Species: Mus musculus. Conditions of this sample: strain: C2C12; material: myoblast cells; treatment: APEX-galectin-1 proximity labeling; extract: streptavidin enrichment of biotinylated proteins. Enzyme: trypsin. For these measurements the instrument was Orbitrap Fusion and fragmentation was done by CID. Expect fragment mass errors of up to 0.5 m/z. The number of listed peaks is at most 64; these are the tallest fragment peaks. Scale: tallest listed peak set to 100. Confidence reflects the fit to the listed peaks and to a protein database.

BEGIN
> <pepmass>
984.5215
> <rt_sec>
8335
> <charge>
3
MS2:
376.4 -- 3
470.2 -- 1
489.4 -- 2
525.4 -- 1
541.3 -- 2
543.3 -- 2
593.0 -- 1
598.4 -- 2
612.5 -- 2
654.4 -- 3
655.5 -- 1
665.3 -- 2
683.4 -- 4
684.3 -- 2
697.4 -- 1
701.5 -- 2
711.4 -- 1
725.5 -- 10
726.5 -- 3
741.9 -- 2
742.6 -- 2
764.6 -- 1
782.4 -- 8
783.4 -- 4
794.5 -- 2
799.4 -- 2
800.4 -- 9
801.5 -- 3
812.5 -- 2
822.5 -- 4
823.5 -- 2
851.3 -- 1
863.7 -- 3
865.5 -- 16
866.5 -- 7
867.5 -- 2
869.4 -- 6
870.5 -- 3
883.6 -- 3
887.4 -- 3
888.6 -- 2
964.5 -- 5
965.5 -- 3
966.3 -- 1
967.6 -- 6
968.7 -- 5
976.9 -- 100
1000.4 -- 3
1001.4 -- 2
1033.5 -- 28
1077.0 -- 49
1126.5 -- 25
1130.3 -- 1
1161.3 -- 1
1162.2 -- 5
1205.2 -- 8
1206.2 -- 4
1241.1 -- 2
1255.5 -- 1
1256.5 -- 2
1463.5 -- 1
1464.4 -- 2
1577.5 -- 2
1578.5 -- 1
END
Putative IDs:
- TWALASAVSIPEQDNIAC[Carbamidomethyl]TTPHVLK[TMT6plex], probability 99%
Molecular formula: C128[13C]4H212N33[15N]O40S | Matched intensity: 78% | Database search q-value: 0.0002 | Measured neutral mass: 2950.543 Da
Assigned peaks: y1+ 376.4 | y2+ 489.4 | b7+ 701.5 | y4+ 725.5 | y11++ 741.9 | b8-H2O+ 782.4 | b8-H2O+ M+1 783.4 | y12++ 799.4 | b8+ 800.4 | b8+ M+1 801.5 | y5+ 822.5 | y5+ M+1 823.5 | y13++ 863.7 | y22+++ 865.5 | b9-H2O+ 869.4 | b9-H2O+ M+1 870.5 | b9+ 887.4 | b18++ 964.5 | y15-H2O++ 967.6 | y15++ 976.9 | b10+ 1000.4 | b10+ M+1 1001.4 | y16++ 1033.5 | y17++ 1077.0 | y18++ 1126.5 | y20++ 1205.2